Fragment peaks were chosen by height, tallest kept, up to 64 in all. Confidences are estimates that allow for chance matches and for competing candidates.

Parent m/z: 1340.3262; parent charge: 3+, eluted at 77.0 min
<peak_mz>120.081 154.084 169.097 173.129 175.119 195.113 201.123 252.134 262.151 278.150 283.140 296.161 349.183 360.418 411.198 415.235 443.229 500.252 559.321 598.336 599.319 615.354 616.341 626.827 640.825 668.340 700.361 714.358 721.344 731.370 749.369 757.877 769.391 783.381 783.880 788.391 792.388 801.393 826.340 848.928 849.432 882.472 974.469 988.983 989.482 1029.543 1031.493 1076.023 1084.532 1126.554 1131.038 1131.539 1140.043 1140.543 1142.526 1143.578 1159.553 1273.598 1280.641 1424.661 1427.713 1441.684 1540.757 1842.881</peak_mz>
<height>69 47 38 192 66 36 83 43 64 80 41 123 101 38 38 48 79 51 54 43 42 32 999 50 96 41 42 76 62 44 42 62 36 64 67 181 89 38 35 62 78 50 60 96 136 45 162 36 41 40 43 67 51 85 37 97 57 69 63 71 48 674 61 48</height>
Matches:
  SLPPTFGPATLFNHFSSLFDSSQVPANQGWGDGPLSSR (0.90)
Calculated mass: 4017.9286 Da
Error: +7.0 ppm
Backbone bonds with an ion: 16 of 37
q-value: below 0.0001
Taxon: Homo sapiens
Precursor neutral mass: 4017.957 Da
Matched peaks: 175.119 = y1+, 262.151 = y2+, 349.183 = y3+, 559.321 = y5+, 616.341 = y6+, 731.370 = y7+, 788.391 = y8+, 974.469 = y9+, 1031.493 = y10+, 1159.553 = y11+, 1273.598 = y12+, 1441.684 = y14+, 721.344 = y14++, 1540.757 = y15+, 1842.881 = y18+, 201.123 = b2+, 700.361 = b7+, 598.336 = y6-H2O+, 599.319 = y6-NH3+, 1142.526 = y11-NH3+, 1424.661 = y14-NH3+, 848.928 = b16-H2O++, 1280.641 = b24-H2O++, 173.129 = a2+, 169.097 = internal PA, 195.113 = internal PP, 278.150 = internal PPT-H2O, 283.140 = internal PAN, 296.161 = internal PPT, 411.198 = internal PANQ, 443.229 = internal PPTF, 500.252 = internal PPTFG, 120.081 = immonium F, 849.432 = b16-H2O++ isotope

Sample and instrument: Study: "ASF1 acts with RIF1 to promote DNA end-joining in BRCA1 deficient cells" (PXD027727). The sample was sourced from Homo sapiens. Digested with trypsin. Instrument: Q Exactive HF, HCD.